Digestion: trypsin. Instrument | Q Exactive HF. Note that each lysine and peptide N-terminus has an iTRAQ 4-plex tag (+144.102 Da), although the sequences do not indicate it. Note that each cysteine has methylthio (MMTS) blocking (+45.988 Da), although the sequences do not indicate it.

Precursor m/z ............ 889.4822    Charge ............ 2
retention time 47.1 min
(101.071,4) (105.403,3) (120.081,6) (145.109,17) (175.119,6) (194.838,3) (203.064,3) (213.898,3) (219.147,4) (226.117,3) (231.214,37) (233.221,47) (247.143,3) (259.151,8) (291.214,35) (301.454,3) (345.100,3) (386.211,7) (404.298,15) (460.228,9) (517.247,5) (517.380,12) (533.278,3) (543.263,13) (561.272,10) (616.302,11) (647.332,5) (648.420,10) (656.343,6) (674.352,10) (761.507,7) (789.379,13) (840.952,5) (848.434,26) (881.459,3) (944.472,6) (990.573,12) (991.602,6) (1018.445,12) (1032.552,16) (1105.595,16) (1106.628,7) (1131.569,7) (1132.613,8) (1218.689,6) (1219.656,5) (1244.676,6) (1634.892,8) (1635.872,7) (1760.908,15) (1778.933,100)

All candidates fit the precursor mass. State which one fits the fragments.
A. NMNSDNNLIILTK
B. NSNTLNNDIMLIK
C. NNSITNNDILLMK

Option B, NSNTLNNDIMLIK. b and y ions with a match: 2 for A, 10 for B and 7 for C.

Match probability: 90%
Annotated peaks:
291.214 → y1 +K
404.298 → y2 +I
517.380 → y3 +L
648.420 → y4 +M
761.507 → y5 +I
990.573 → y7 +ND
259.151 → b1 +N
460.228 → b3 +SN
561.272 → b4 +T
674.352 → b5 +L
543.263 → b4-H2O
656.343 → b5-H2O
533.278 → a4
145.109 → tag ion